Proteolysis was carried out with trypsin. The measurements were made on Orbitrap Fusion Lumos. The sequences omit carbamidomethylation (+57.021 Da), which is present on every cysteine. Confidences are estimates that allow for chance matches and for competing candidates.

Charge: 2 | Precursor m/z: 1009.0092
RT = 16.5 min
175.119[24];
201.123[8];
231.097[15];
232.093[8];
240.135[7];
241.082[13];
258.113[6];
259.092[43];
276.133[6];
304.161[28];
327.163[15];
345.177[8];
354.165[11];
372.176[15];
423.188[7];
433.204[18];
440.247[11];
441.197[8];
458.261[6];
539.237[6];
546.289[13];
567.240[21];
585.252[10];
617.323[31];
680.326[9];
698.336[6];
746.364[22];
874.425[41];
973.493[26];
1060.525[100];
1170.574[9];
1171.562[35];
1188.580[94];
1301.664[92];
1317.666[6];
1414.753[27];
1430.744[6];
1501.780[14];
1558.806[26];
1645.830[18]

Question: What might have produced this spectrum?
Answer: EELSGSLLQSVQEALEER
How sure: 99%

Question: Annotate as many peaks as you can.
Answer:
mz,ion
175.119,y1
201.123,int(LS)
231.097,a2
232.093,int(SGS)
241.082,b2-H2O
259.092,b2
304.161,y2
345.177,int(LSGS)
354.165,b3-H2O
372.176,b3
433.204,y3
441.197,b4-H2O
546.289,y4
585.252,b6-H2O
617.323,y5
698.336,b7-H2O
746.364,y6
874.425,y7
973.493,y8
1060.525,y9
1170.574,y10-H2O
1171.562,y10-NH3
1188.580,y10
1301.664,y11
1414.753,y12
1501.780,y13
1558.806,y14
1645.830,y15

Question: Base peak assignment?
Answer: m/z 1060.525 is identified as y9, representing the last 9 residues (SVQEALEER), charge 1+.

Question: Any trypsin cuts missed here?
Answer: No.

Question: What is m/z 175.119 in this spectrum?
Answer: The ion y1 accounts for m/z 175.119: the last residue (R), charge 1+.